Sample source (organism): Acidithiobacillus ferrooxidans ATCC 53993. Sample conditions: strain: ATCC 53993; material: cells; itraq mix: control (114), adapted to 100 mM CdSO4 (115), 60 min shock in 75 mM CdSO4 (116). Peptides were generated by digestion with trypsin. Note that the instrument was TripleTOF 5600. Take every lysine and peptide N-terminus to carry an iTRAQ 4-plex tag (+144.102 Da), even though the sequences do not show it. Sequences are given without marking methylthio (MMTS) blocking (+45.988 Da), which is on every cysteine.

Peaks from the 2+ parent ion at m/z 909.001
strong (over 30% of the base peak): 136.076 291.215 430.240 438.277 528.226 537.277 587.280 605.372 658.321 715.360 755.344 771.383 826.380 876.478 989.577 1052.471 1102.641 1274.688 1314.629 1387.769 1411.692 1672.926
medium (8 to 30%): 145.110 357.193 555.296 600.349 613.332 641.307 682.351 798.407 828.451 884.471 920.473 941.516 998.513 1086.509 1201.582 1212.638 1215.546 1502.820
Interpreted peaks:
| m/z | ion |
|---|---|
| 605.37 | y5 |
| 876.48 | y8 +GVD |
| 989.58 | y9 +I |
| 1102.64 | y10 +I |
| 1274.69 | y12 +GD |
| 1387.77 | y13 +L |
| 1502.82 | y14 +D |
| 430.24 | b3 +GLD |
| 600.35 | b5 +LG |
| 715.36 | b6 +D |
| 828.45 | b7 +I |
| 941.52 | b8 +I |
| 1212.64 | b11 +GVD |
Interpretation: GLDLGDIIGVDGILFR 99%
Mods: only the fixed ones; Elemental formula: C80[13C]3H137N20[15N]O24; Cleavages seen: 8 of 15; From protein: Lysine--tRNA ligase (lysS, A0A2W1K6D1); Position in protein: 105-120; Protein's organism: Acidithiobacillus ferrooxidans